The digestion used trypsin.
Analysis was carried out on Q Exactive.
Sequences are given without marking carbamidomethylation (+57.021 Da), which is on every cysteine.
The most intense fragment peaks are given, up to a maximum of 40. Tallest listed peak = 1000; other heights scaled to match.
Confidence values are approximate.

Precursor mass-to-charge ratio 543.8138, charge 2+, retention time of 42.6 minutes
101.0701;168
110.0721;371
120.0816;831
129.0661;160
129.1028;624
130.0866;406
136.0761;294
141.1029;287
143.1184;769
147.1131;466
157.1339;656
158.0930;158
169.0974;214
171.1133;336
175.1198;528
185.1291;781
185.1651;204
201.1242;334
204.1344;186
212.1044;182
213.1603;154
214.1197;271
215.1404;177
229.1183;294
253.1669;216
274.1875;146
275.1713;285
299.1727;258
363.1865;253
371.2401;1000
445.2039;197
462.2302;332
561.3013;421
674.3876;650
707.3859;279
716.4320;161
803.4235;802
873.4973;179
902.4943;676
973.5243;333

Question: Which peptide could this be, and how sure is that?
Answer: IAVELVTGER, 0.99

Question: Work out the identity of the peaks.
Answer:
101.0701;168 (unknown)
110.0721;371 (unknown)
120.0816;831 (unknown)
129.0661;160 (unknown)
129.1028;624 (unknown)
130.0866;406 (unknown)
136.0761;294 (unknown)
141.1029;287 (unknown)
143.1184;769 (unknown)
147.1131;466 (unknown)
157.1339;656 (a2)
158.0930;158 (y1-NH3)
169.0974;214 (unknown)
171.1133;336 (unknown)
175.1198;528 (y1)
185.1291;781 (b2)
185.1651;204 (unknown)
201.1242;334 (unknown)
204.1344;186 (unknown)
212.1044;182 (unknown)
213.1603;154 (unknown)
214.1197;271 (unknown)
215.1404;177 (unknown)
229.1183;294 (unknown)
253.1669;216 (unknown)
274.1875;146 (unknown)
275.1713;285 (unknown)
299.1727;258 (unknown)
363.1865;253 (unknown)
371.2401;1000 (unknown)
445.2039;197 (y4-NH3)
462.2302;332 (y4)
561.3013;421 (y5)
674.3876;650 (y6)
707.3859;279 (unknown)
716.4320;161 (unknown)
803.4235;802 (y7)
873.4973;179 (unknown)
902.4943;676 (y8)
973.5243;333 (y9)

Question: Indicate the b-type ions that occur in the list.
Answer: b2.

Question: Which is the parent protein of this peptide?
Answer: Lon protease (lon, A0AA87NS96, Treponema medium), residues 588 to 597.

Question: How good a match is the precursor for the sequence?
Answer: The computed m/z is 543.8113; the error is therefore +4.6 ppm.

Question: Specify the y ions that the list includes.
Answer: y1, y4, y5, y6, y7, y8 and y9.